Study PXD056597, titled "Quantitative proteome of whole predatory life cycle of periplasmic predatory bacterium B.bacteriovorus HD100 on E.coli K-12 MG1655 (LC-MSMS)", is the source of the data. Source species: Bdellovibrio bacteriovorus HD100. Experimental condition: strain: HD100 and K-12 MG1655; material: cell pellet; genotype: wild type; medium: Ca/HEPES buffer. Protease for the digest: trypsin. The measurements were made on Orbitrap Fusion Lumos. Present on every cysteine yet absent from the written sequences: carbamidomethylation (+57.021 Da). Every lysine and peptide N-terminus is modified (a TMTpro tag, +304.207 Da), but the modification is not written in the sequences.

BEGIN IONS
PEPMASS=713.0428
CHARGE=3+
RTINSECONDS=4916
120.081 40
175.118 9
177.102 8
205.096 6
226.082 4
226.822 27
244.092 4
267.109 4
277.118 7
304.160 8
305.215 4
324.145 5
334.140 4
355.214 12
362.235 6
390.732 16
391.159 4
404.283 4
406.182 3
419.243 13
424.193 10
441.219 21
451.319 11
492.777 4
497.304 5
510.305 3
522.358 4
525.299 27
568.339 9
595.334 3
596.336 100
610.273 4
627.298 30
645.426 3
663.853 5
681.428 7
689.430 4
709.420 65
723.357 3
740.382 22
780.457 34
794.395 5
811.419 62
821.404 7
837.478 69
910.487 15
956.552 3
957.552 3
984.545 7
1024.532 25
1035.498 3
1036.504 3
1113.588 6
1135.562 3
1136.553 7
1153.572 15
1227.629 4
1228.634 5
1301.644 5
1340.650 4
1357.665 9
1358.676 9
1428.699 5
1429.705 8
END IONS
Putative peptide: GYAIAGFENVALWHER
Certainty: high
Modifications: only the fixed ones; Molecular formula: C93[13C]7H146N24[15N]2O26; Precursor error: -0.5 ppm; Share of listed intensity explained: 84%; Organism: Bdellovibrio bacteriovorus; Stretches of unproven order: none
Explained peaks:
175.118: y(1)
304.160: y(2)
441.219: y(3)
627.298: y(4)
740.382: y(5)
811.419: y(6)
910.487: y(7)
1024.532: y(8)
1153.572: y(9)
1357.665: y(11)
1428.699: y(12)
362.235: b(1)
525.299: b(2)
596.336: b(3)
709.420: b(4)
780.457: b(5)
837.478: b(6)
984.545: b(7)
1113.588: b(8)
1227.629: b(9)
424.193: y(3)-NH3
610.273: y(4)-NH3
723.357: y(5)-NH3
794.395: y(6)-NH3
1135.562: y(9)-H2O
1136.553: y(9)-NH3
497.304: a(2)
568.339: a(3)
681.428: a(4)
956.552: a(7)
177.102: int. GF-CO
205.096: int. GF
226.082: int. EN-H2O
244.092: int. EN
267.109: int. HE
277.118: int. FE
324.145: int. WH
334.140: int. GFE
391.159: int. FEN
120.081: Imm-F
305.215: tag ion
957.552: a(7) isotope
1228.634: b(9) isotope
1358.676: y(11) isotope
1429.705: y(12) isotope